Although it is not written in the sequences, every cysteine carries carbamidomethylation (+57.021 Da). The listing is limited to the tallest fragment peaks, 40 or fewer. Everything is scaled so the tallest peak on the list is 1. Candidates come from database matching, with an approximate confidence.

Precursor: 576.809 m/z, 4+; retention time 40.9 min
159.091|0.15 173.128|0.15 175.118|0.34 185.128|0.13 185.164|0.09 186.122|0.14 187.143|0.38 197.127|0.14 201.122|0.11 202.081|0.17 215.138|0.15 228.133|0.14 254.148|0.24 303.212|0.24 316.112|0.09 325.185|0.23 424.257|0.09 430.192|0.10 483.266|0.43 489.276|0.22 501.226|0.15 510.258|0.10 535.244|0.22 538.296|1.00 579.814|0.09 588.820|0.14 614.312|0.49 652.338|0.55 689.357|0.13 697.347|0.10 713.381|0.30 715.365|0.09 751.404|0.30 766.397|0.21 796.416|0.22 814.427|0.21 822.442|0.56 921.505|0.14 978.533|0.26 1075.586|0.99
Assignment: GKEDALVTLNSTPGVAVYGEKR, confident
Mods: none | Formula: C100H166N28O34 | Calculated mass: 2303.2121 Da | Explained intensity: 85% | Bond coverage: 17 of 21 | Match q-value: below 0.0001 | Species: Phaeodactylum tricornutum
Peak annotations: 173.13 is internal VT-CO | 175.12 is y1 | 185.13 is internal AL | 186.12 is b2 | 187.14 is internal TL-CO | 197.13 is internal TL-H2O | 201.12 is internal VT | 202.08 is internal NS | 215.14 is internal TL | 228.13 is internal LN | 254.15 is internal PGV | 303.21 is y2 | 316.11 is internal EDA | 325.19 is internal PGVA | 430.19 is b4 | 489.28 is y4 | 501.23 is b5 | 538.30 is y10^2 | 579.81 is y11-H2O^2 | 588.82 is y11^2 | 614.31 is b6 | 652.34 is y5 | 689.36 is y13^2 | 713.38 is b7 | 751.40 is y6 | 796.42 is y15^2 | 814.43 is b8 | 822.44 is y7 | 921.51 is y8 | 978.53 is y9 | 1075.59 is y10

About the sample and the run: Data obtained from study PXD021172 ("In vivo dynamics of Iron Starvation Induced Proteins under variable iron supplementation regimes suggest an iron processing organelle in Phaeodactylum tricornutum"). Material from Phaeodactylum tricornutum was analysed. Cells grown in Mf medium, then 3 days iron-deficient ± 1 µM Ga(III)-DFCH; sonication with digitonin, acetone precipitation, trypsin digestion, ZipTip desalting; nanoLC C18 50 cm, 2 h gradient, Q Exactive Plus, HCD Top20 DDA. The peptides come from proteins digested with trypsin. Acquired on Q Exactive Plus.